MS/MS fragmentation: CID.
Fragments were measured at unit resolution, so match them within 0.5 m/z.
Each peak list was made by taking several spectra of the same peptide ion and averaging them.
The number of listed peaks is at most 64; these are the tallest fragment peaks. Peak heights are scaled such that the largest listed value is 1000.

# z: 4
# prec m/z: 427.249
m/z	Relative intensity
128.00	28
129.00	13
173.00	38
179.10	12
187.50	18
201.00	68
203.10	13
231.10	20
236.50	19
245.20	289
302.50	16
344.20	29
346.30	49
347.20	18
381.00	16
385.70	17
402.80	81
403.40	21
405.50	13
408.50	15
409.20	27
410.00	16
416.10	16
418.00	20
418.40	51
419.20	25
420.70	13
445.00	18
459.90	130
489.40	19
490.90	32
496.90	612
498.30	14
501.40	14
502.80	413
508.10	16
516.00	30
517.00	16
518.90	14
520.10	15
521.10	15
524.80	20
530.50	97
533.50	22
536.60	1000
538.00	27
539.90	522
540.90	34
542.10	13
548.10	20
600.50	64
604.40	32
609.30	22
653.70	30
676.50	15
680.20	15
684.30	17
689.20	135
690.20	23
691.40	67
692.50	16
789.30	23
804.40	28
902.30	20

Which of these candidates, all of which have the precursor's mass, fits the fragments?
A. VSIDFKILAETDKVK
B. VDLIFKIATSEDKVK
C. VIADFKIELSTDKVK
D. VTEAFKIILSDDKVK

Final answer: D, VTEAFKIILSDDKVK.

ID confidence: 99%
Explained peaks: 245.20 y4++, 604.40 y5+, 691.40 y6+, 346.30 y6++, 804.40 y7+, 402.80 y7++, 516.00 y9++, 653.70 y11++, 689.20 y12++, 502.80 y13+++, 536.60 y14+++, 201.00 b2+, 548.10 b5+, 789.30 b7+, 609.30 b11++, 496.90 y13-H2O+++, 173.00 a2+, 530.50 y14-H2O+++ or b5-H2O+, 692.50 y6+ isotope